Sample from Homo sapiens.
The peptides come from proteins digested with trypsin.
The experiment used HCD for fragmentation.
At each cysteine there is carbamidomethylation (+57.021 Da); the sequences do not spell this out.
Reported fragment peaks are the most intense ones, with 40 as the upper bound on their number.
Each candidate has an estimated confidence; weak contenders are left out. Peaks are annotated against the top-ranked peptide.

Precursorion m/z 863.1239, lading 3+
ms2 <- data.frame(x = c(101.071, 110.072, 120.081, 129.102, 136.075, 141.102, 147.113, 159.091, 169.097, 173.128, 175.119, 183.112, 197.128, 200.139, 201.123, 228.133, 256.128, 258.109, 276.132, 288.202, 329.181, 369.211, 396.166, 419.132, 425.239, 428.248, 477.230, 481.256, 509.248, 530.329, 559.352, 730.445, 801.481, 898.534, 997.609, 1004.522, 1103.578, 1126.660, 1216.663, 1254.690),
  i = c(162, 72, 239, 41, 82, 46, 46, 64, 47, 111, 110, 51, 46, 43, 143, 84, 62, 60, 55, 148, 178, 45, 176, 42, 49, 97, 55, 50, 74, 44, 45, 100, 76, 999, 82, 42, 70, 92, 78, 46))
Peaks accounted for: y1 175.119, y2 288.202, y4 530.329, y6 730.445, y7 801.481, y8 898.534, y9 997.609, y11 1254.690, b2 201.123, b3 329.181, b4 428.248, b2-H2O 183.112, a2 173.128, internal-PA-CO 141.102, internal-PA 169.097, internal-VP 197.128, internal-QV-CO 200.139, internal-QV 228.133, internal-PAS 256.128, internal-QE 258.109, internal-FQ 276.132, internal-PASL 369.211, internal-SGNC 419.132, immonium Q 101.071, immonium F 120.081
Proposed sequence: SLQVLNLSGNCFQEVPASLLELR
ID confidence: confident
Mods: only the fixed ones | Precursor mass error: +0.9 ppm | Explained intensity: 75% | Protein match: Leucine-rich repeat-containing protein 58 (LRRC58, Q96CX6) | Location: 121-143 | Species: Homo sapiens